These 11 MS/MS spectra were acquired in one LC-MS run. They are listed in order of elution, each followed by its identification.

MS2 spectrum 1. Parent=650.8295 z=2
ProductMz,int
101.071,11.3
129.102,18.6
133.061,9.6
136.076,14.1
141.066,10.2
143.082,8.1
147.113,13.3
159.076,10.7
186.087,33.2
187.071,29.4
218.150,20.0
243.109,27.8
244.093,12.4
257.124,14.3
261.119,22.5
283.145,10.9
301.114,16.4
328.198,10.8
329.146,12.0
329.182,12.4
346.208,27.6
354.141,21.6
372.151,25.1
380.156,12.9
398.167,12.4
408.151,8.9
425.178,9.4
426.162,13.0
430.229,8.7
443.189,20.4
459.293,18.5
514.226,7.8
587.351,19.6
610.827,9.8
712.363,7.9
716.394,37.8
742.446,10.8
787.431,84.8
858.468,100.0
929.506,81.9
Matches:
- ADGQAAAEQIQAK | 99%
Molecular formula: C53H89N17O21
Calculated mass: 1299.6419 Da
Error: +2.0 ppm
Peak assignments: 858.468: y8, 787.431: y7, 929.506: y9, 716.394: y6, 186.087: int GQ, 187.071: b2, 346.208: y3, 372.151: b4, 354.141: b4-H2O, 443.189: b5, 218.150: y2, 587.351: y5, 129.102: y1-H2O, 459.293: y4, 301.114: int DGQ, 257.124: int GQA, 147.113: y1, 426.162: b5-NH3, 329.182: y3-NH3, 244.093: b3, 329.146: int AEQ, 101.071: Imm-Q, 328.198: y3-H2O, 159.076: a2, 425.178: b5-H2O, 143.082: int AA, 514.226: b6

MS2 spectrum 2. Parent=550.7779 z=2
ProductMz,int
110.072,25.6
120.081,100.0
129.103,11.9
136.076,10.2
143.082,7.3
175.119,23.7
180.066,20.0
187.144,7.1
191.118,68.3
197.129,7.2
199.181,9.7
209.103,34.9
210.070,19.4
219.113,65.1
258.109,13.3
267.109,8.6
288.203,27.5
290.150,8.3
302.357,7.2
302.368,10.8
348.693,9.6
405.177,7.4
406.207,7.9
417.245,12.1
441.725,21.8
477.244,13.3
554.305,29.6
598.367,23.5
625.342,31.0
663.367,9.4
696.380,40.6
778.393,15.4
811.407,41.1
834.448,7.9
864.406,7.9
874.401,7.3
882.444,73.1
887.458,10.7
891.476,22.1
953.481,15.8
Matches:
- FAADAAHELR | 99%
Molecular formula: C48H73N15O15
Calculated mass: 1099.5411 Da
Error: +0.2 ppm
Peak assignments: 120.081: Imm-F, 882.444: y8, 191.118: a2, 219.113: b2, 811.407: y7, 696.380: y6, 209.103: int AH, 625.342: y5, 554.305: y4, 288.203: y2, 110.072: Imm-H, 175.119: y1, 441.725: y8^2, 953.481: y9, 258.109: int AAD, 477.244: y9^2, 417.245: y3, 348.693: y6^2, 267.109: int HE, 290.150: b3, 406.207: y7^2, 405.177: b4, 143.082: int AA

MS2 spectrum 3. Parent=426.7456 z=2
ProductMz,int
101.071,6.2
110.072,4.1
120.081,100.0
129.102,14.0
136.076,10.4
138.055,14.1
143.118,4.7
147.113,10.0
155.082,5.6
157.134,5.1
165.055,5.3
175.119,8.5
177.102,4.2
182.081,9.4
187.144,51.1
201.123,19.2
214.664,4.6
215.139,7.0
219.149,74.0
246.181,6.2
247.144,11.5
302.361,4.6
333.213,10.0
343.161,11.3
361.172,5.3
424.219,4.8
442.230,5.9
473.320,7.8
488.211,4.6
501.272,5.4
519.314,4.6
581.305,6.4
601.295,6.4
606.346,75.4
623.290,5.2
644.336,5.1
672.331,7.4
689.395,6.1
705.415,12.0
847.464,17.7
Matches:
- FVSSVSVK | 99%
Molecular formula: C39H65N9O12
Calculated mass: 851.4753 Da
Error: +1.6 ppm
Peak assignments: 120.081: Imm-F, 606.346: y6, 219.149: a2, 129.102: y1-H2O, 705.415: y7, 247.144: b2, 333.213: y3, 147.113: y1, 246.181: y2, 361.172: int SSVS, 519.314: y5

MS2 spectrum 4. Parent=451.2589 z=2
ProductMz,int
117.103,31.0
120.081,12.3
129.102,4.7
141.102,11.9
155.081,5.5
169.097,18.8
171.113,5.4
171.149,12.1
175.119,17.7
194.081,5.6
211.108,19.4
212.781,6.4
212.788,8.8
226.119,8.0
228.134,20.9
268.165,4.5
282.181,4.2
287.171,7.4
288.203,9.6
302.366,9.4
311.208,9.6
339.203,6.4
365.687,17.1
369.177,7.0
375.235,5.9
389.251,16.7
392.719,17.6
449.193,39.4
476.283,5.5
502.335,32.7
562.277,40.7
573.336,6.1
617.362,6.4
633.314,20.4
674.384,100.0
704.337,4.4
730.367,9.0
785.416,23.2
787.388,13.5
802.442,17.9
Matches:
- VQGDITLR | 99%
Molecular formula: C38H68N12O13
Calculated mass: 900.5029 Da
Error: +0.4 ppm
Peak assignments: 674.384: y6, 502.335: y4, 785.416: y7-NH3, 228.134: b2, 211.108: b2-NH3, 802.442: y7, 175.119: y1, 392.719: y7-H2O^2, 389.251: y3, 288.203: y2, 617.362: y5

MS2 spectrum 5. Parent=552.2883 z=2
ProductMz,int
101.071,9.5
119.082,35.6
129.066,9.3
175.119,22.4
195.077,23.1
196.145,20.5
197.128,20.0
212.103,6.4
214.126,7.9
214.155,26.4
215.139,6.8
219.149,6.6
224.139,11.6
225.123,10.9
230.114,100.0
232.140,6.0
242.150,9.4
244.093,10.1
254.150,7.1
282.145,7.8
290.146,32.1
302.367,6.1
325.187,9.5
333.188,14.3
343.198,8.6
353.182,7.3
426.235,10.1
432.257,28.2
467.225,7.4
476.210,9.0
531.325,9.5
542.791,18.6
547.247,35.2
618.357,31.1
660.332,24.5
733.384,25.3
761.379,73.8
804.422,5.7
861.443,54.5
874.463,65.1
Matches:
- TQITIAADDR | 99%
Molecular formula: C45H78N14O18
Calculated mass: 1102.5619 Da
Error: +0.2 ppm
Peak assignments: 230.114: b2, 761.379: y7, 874.463: y8, 547.247: y5, 290.146: y2, 214.155: int QI-CO, 660.332: y6, 175.119: y1, 197.128: int IT-H2O, 426.235: b4-H2O, 101.071: Imm-Q, 325.187: b3-H2O, 242.150: int QI, 476.210: y4, 343.198: b3, 215.139: int IT, 212.103: b2-H2O

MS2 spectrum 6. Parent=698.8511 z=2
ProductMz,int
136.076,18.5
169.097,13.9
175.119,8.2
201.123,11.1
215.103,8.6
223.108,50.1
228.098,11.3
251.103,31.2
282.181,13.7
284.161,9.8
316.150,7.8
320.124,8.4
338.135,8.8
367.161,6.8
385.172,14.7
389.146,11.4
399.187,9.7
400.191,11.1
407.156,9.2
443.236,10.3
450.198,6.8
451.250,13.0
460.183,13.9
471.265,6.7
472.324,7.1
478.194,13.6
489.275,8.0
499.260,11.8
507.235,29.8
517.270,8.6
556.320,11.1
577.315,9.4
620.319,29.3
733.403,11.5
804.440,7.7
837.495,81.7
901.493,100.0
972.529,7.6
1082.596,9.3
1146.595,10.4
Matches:
- SYSSAPAIIGGM(+15.99)AR | 99%
Molecular formula: C59H97N17O20S
Calculated mass: 1395.6816 Da
Error: +4.3 ppm
Peak assignments: 901.493: y9, 837.495: y9-CH4SO, 223.108: a2, 251.103: b2, 507.235: y5, 620.319: y6, 136.076: Imm-Y, 169.097: int AP, 282.181: int PAI, 478.194: b5-H2O, 451.250: y9^2, 733.403: y7, 556.320: y6-CH4SO, 1146.595: y12, 443.236: y5-CH4SO, 1082.596: y12-CH4SO, 407.156: b4-H2O, 338.135: b3, 320.124: b3-H2O, 175.119: y1, 804.440: y8, 972.529: y10

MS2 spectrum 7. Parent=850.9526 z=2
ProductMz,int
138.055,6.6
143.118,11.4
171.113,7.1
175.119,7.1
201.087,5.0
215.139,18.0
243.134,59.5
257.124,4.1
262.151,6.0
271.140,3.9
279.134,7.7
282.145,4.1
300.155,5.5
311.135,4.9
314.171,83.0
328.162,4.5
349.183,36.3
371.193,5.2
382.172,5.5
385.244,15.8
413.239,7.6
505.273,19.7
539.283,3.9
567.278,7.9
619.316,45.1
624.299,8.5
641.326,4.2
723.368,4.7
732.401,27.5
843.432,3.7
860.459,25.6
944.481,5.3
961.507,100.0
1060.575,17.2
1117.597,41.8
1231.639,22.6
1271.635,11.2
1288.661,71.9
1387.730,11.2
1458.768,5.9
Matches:
- LEAVGNGVTQINGVSSR | 99%
Molecular formula: C70H121N23O26
Calculated mass: 1699.8853 Da
Error: +3.1 ppm
Peak assignments: 961.507: y9, 314.171: b3, 1288.661: y13, 243.134: b2, 619.316: y6, 1117.597: y11, 349.183: y3, 732.401: y7, 860.459: y8, 1231.639: y12, 505.273: y5, 215.139: a2, 1060.575: y10, 385.244: a4, 143.118: int AV-CO, 1271.635: y13-NH3, 1387.730: y14, 624.299: b7-NH3, 567.278: b6-NH3, 413.239: b4, 171.113: int AV, 175.119: y1, 262.151: y2, 1458.768: y15, 300.155: int EAV, 944.481: y9-NH3, 201.087: int EA, 723.368: b8-NH3, 328.162: int VGNG, 641.326: b7, 282.145: int EAV-H2O, 271.140: int VGN, 843.432: y8-NH3

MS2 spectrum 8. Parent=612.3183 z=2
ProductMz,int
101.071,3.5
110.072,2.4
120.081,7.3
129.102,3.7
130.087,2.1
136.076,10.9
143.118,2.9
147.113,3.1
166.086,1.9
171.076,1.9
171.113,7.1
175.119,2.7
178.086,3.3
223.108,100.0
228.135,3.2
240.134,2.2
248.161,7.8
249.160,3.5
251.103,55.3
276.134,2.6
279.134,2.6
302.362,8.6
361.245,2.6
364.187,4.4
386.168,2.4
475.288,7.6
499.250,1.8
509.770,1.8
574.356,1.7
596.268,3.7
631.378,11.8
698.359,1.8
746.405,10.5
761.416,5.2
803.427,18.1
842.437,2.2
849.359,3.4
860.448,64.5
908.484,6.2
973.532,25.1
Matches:
- SYLGGDGVNITK | 99%
Molecular formula: C53H86N14O19
Calculated mass: 1222.6194 Da
Error: +2.2 ppm
Peak assignments: 223.108: a2, 860.448: y9, 251.103: b2, 973.532: y10, 803.427: y8, 631.378: y6, 136.076: Imm-Y, 746.405: y7, 248.161: y2, 475.288: y4, 171.113: int LG, 364.187: b3, 129.102: y1-H2O, 228.135: int NI, 147.113: y1, 143.118: int LG-CO, 361.245: y3, 386.168: int DGVN, 842.437: y9-H2O, 130.087: y1-NH3, 574.356: y5

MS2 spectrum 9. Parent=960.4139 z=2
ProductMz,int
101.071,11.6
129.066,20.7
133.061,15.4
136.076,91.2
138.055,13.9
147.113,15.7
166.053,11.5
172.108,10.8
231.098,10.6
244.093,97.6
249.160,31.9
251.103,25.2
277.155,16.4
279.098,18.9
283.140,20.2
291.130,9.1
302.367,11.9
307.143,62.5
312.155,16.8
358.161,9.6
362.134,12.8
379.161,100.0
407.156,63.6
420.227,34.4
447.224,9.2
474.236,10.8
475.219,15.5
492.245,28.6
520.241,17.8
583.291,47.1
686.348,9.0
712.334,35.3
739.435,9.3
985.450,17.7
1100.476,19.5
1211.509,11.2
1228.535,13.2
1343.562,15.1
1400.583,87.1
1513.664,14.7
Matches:
- GADYIGDQDC(+57.02)IEYLC(+57.02)K | 99%
Molecular formula: C81H122N20O30S2
Calculated mass: 1918.8077 Da
Error: +2.9 ppm
Peak assignments: 379.161: a4, 244.093: b3, 136.076: Imm-Y, 1400.583: y11, 407.156: b4, 307.143: y2, 583.291: y4, 712.334: y5, 420.227: y3, 249.160: int YI-CO, 492.245: a5, 251.103: int DY-CO, 129.066: b2, 1100.476: y8, 279.098: int DY, 520.241: b5, 985.450: y7, 277.155: int YI, 147.113: y1, 1343.562: y10, 1513.664: y12, 1228.535: y9, 101.071: a2, 1211.509: y9-NH3

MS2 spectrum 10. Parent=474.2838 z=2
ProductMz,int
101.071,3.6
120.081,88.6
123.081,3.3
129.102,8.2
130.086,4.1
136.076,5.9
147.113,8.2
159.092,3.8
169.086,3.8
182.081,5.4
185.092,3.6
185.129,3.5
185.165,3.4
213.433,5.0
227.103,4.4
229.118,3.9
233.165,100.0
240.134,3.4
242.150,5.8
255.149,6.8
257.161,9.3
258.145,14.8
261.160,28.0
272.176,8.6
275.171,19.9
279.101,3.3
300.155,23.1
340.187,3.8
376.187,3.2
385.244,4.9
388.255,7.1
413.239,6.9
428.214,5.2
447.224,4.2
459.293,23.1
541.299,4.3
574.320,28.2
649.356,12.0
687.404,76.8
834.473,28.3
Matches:
- LFLDALQK | 99%
Molecular formula: C45H74N10O12
Calculated mass: 946.5488 Da
Error: +4.5 ppm
Peak assignments: 233.165: a2, 120.081: Imm-F, 687.404: y6, 834.473: y7, 574.320: y5, 261.160: b2, 300.155: int LDA, 459.293: y4, 275.171: y2, 258.145: y2-NH3, 257.161: y2-H2O, 147.113: y1, 129.102: y1-H2O, 388.255: y3, 413.239: int LDAL, 242.150: int LQ, 428.214: int DALQ, 447.224: int FLDA, 130.086: y1-NH3, 229.118: int LD, 101.071: Imm-Q, 185.129: int AL, 376.187: int FLD

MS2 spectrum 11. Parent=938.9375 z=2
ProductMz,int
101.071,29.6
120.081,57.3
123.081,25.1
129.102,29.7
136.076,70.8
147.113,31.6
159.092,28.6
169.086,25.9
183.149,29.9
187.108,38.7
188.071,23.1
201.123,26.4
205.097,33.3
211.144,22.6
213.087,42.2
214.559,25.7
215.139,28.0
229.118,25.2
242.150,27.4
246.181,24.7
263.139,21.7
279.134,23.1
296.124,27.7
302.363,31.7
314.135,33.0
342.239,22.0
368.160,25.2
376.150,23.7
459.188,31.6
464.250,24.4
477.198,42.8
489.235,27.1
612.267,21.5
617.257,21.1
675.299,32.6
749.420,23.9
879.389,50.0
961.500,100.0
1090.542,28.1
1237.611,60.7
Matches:
- YPDTYFEPDFEQVVK | 99%
Molecular formula: C89H121N17O28
Calculated mass: 1875.8567 Da
Error: +2.0 ppm
Peak assignments: 961.500: y8, 136.076: Imm-Y, 1237.611: y10, 120.081: Imm-F, 477.198: b4, 314.135: int PDT, 147.113: y1, 459.188: b4-H2O, 129.102: y1-H2O, 101.071: Imm-Q, 1090.542: y9, 296.124: int PDT-H2O, 246.181: y2, 749.420: y6, 376.150: b3, 617.257: int PDFEQ

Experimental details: The sample was obtained from Legionella pneumophila. Proteolysis: trypsin. Data were collected with HCD fragmentation on Q Exactive.